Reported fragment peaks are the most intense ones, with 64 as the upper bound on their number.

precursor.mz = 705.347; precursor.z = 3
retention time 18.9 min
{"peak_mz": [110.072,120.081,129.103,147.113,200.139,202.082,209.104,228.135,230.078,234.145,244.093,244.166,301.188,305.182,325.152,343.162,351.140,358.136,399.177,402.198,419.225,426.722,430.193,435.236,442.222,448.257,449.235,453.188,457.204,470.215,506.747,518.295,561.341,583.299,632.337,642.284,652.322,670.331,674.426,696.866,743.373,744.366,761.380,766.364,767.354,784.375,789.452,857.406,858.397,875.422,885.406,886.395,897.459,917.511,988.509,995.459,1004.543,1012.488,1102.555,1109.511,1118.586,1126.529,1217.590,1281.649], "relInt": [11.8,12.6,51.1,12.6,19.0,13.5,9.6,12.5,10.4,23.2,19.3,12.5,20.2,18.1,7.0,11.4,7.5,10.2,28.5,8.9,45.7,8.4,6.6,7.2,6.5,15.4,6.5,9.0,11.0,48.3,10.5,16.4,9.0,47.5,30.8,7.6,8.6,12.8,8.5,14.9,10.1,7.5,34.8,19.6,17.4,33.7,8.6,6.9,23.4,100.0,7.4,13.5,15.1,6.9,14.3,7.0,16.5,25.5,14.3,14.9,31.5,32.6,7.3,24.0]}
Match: FNHAISNLDNINENVNASK (99%)
Calculated monoisotopic mass: 2113.0188 Da
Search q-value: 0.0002
Species: Vibrio cholerae
Precursor neutral mass: 2113.019 Da
Peak labels: y(8) = 875.42, y(1)-H2O = 129.10, b(4) = 470.22, b(5) = 583.30, y(4) = 419.23, y(7) = 761.38, b(7) = 784.38, b(10) = 1126.53, y(6) = 632.34, b(3) = 399.18, b(9) = 1012.49, y(8)-NH3 = 858.40, y(2) = 234.15, y(14)++ = 766.36, internal NE = 244.09, internal NL-CO = 200.14, y(3) = 305.18, b(7)-NH3 = 767.35, y(5) = 518.30, b(8) = 897.46, b(10)-NH3 = 1109.51, y(9) = 988.51, y(10) = 1102.56, internal SN = 202.08, b(6) = 670.33, y(1) = 147.11, imm F = 120.08, internal NL = 228.14, imm H = 110.07, internal NLD = 343.16, internal NLDN = 457.20, b(9)++ = 506.75, internal DN = 230.08, internal NEN = 358.14, y(7)-H2O = 743.37, internal HA = 209.10, b(4)-NH3 = 453.19, y(4)-NH3 = 402.20, b(6)-H2O = 652.32, b(9)-NH3 = 995.46, y(8)-H2O = 857.41, internal SNLD = 430.19, b(8)++ = 449.24, a(4) = 442.22
Probably mixed in: KYNSQDILFGPK [z=2] - y(2) = 244.17, y(3) = 301.19, y(4) = 448.26, y(5) = 561.34, y(6) = 674.43, y(7) = 789.45, y(8) = 917.51, y(9) = 1004.54, y(10) = 1118.59, y(11) = 1281.65

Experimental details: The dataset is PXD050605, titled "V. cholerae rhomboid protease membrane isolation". Sample from Vibrio cholerae O1 biovar El Tor str. N16961. Protein digestion was performed with trypsin. The measurements were made on Orbitrap Fusion Lumos.